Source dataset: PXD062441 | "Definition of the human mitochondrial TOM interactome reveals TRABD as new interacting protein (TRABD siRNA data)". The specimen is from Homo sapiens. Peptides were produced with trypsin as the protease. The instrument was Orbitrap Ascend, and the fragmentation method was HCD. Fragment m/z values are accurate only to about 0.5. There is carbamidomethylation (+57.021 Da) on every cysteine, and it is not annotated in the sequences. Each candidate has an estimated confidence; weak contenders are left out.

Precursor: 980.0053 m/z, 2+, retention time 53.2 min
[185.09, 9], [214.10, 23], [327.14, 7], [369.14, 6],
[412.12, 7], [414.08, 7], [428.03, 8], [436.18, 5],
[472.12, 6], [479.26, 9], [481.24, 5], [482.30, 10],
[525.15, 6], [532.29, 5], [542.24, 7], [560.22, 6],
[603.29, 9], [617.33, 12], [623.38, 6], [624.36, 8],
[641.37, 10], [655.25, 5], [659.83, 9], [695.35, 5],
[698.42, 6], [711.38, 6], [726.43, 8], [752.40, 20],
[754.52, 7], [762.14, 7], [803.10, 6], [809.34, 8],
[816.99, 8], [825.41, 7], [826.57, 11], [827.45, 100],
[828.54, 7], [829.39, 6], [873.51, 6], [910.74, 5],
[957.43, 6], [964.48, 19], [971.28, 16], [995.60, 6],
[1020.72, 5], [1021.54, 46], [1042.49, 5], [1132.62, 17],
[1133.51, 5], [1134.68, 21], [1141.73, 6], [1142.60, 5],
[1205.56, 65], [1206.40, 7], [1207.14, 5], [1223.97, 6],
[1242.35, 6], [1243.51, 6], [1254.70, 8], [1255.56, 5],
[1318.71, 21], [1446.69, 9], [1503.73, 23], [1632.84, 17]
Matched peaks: y(1)+ = 185.09; y(5)+ = 560.22; y(6)+ = 617.33; y(8)+ = 827.45; y(9)+ = 964.48; y(10)+ = 1021.54; y(11)+ = 1134.68; y(12)+ = 1205.56; y(12)++ = 603.29; y(13)+ = 1318.71; y(13)++ = 659.83; y(14)++ = 695.35; y(15)+ = 1446.69; y(16)+ = 1503.73; y(16)++ = 752.40; y(17)+ = 1632.84; y(17)++ = 816.99; y(18)++ = 873.51; b(2)+ = 214.10; b(7)+ = 641.37; b(8)+ = 754.52; b(9)+ = 825.41; b(11)+ = 995.60; b(12)+ = 1132.62; y(4)-NH3+ = 472.12; y(8)-H2O+ = 809.34; b(7)-H2O+ = 623.38; b(7)-NH3+ = 624.36; a(8)+ = 726.43; precursor-H2O++ = 971.28; y(8)+ iso1 = 828.54; b(12)+ iso1 = 1133.51; y(12)+ iso1 = 1206.40
Best match: VNIEGGAIALGHPLGASGCR[+10.0083]
Match confidence: 99%
Molecular formula: C76[13C]6H137N23[15N]4O26S
Calculated monoisotopic mass: 1958.0031 Da
Precursor mass error: -3.6 ppm
Bonds covered: 14 of 19
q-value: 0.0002
Residues whose order the peaks leave open: V1-N2, P13-L14, A16-C19